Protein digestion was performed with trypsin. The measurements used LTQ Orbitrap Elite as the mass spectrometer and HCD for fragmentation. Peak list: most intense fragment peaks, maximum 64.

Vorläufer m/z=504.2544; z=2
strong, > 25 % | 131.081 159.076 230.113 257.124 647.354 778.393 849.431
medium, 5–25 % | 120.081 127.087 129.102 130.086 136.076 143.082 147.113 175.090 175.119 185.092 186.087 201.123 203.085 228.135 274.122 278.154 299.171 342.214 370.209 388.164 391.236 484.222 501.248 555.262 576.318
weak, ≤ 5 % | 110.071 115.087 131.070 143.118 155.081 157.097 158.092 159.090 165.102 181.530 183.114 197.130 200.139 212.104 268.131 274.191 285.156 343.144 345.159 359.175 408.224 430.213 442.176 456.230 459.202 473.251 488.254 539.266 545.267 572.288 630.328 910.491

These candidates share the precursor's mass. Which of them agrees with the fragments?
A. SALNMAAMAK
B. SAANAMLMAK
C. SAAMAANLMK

Answer C: SAAMAANLMK. Counting the matched b and y ions gives 3 for A, 5 for B and 9 for C.

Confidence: very strong
Interpreted peaks: 115.09 int. AA-CO | 129.10 y1-H2O | 130.09 y1-NH3 | 131.08 a2 | 143.08 int. AA | 147.11 y1 | 158.09 int. AN-CO | 159.08 b2 | 175.09 int. AM-CO | 186.09 int. AN | 200.14 int. NL-CO | 203.09 int. AM | 212.10 b3-H2O | 228.14 int. NL | 230.11 b3 | 257.12 int. AAN | 274.12 int. AAM | 278.15 y2 | 299.17 int. ANL | 343.14 b4-H2O | 345.16 int. AAMA | 359.18 int. NLM | 370.21 int. AANL | 388.16 int. MAAN | 391.24 y3 | 430.21 int. ANLM | 488.25 y4-NH3 | 576.32 y5 | 630.33 y6-NH3 | 647.35 y6 | 778.39 y7 | 849.43 y8